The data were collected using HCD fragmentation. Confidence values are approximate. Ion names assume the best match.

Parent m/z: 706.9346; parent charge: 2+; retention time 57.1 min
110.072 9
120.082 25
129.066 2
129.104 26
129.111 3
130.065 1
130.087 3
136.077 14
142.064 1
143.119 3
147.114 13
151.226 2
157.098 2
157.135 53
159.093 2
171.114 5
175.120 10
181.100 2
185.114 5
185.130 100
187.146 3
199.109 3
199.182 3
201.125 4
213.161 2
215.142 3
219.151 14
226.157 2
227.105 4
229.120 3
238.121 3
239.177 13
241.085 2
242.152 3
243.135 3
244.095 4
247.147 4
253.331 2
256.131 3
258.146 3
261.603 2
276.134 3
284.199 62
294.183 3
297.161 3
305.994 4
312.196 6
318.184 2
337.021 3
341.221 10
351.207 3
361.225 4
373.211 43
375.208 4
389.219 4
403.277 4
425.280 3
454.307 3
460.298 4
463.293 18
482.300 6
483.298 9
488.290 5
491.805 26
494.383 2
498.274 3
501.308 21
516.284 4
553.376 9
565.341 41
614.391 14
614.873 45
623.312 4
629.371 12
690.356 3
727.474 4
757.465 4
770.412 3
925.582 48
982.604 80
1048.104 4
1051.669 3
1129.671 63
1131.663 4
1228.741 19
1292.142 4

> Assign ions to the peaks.
120.082 F immonium; 129.104 y1-H2O; 130.087 y1-NH3; 147.114 y1; 157.135 a2; 171.114 PT-CO internal; 181.100 PT-H2O internal; 185.130 b2; 187.146 TL-CO internal; 199.109 PT internal; 213.161 IV internal; 215.142 TL internal; 219.151 VF-CO internal; 226.157 KP internal; 227.105 PE internal; 238.121 GPT-H2O internal; 247.147 VF internal; 256.131 GPT internal; 258.146 y2-H2O; 284.199 b3; 294.183 PTL-H2O internal; 312.196 PTL internal; 373.211 y3; 425.280 PTLL internal; 460.298 a5; 463.293 y8++; 483.298 y4-H2O; 488.290 b5; 491.805 y9++; 501.308 y4; 553.376 PTLLK internal; 565.341 y10++; 614.391 y5; 614.873 y11++; 727.474 y6; 925.582 y8; 982.604 y9; 1129.671 y10; 1228.741 y11

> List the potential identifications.
1. AIVFGPTLLKPEK - 0.99